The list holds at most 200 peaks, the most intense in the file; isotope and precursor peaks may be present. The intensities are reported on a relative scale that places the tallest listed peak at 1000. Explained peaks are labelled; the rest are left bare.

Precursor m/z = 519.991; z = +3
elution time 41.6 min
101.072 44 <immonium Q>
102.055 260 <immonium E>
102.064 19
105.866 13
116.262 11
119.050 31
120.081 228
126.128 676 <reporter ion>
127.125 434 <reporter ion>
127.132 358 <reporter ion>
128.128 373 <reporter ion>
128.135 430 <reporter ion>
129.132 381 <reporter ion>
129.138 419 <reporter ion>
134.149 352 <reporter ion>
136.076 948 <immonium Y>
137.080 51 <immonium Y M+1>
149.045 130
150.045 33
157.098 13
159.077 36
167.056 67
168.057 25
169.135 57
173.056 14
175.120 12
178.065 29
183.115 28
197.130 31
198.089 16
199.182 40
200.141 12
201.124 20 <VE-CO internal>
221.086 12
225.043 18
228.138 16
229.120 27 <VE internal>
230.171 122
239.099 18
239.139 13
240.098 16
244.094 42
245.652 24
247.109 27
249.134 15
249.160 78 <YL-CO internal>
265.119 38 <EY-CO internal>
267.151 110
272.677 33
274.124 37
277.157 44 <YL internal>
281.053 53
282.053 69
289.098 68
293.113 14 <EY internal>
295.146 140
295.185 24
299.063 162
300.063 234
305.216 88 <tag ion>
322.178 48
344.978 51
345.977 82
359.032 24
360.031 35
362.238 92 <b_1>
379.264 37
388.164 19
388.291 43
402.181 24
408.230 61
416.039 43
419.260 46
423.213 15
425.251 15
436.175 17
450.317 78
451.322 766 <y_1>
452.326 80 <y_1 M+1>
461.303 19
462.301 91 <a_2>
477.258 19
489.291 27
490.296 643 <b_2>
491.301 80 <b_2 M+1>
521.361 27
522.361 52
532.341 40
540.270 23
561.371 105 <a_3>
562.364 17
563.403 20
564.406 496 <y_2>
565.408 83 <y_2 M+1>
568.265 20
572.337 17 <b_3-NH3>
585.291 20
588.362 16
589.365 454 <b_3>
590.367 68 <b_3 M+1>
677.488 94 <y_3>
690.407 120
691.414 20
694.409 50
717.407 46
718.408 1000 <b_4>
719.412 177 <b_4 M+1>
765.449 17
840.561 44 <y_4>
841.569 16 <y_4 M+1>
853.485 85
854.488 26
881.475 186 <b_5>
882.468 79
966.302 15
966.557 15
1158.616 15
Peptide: (tmtpro)-GQVEYLLK(tmtpro) [secure]
PTMs: a TMTpro tag on the N-terminus and a TMTpro tag on K8 | Theoretical neutral mass: 1556.9423 Da | Bonds covered: 7 of 7 | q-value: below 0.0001 | Neutral mass: 1556.951 Da | Residues the ladder does not order: none

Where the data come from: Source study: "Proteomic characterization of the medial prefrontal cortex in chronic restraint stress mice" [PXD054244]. The sample is from Mus musculus. Conditions of this sample: material: medial prefrontal cortex. enzyme=trypsin. Acquisition was done on Orbitrap Fusion Lumos.